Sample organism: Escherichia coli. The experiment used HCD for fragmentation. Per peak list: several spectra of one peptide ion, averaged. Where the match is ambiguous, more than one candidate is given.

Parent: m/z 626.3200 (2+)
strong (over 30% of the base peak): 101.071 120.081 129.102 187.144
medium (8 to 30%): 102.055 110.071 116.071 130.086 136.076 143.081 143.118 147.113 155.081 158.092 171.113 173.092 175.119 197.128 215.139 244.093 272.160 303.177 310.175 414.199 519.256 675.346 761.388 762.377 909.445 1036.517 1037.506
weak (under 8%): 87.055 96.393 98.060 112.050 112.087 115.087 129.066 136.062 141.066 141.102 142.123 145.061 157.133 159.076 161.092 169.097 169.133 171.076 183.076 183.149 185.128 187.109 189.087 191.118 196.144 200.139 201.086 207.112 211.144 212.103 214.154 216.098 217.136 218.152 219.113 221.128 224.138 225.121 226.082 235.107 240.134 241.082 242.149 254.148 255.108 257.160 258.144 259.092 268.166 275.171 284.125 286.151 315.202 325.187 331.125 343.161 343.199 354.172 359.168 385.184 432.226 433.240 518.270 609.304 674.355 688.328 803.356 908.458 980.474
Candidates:
1) TLGAFSGVSQ(deam)QR, probability 95%
PTMs: deamidation on Q10 | Chemical formula: C53H86N16O19 | Intensity explained: 51% | Bonds covered: 9 of 11
Fragment annotation: 101.071 [Q immonium]; 112.087 [R-NH3 immonium]; 120.081 [F immonium]; 129.066 [int GA]; 143.118 [int LG-CO]; 145.061 [int SG]; 158.092 [y1-NH3]; 169.097 [int VS-H2O]; 171.113 [int LG]; 175.119 [y1]; 187.109 [int VS]; 187.144 [a2]; 191.118 [int AF-CO]; 197.128 [b2-H2O]; 207.112 [int FS-CO]; 215.139 [b2]; 219.113 [int AF]; 235.107 [int FS]; 242.149 [int LGA]; 254.148 [b3-H2O]; 272.160 [b3]; 286.151 [y2-NH3]; 303.177 [y2]; 315.202 [a4]; 325.187 [b4-H2O]; 343.199 [b4]; 432.226 [y3]; 519.256 [y4]; 675.346 [y6]; 762.377 [y7]; 909.445 [y8]; 980.474 [y9]; 1037.506 [y10]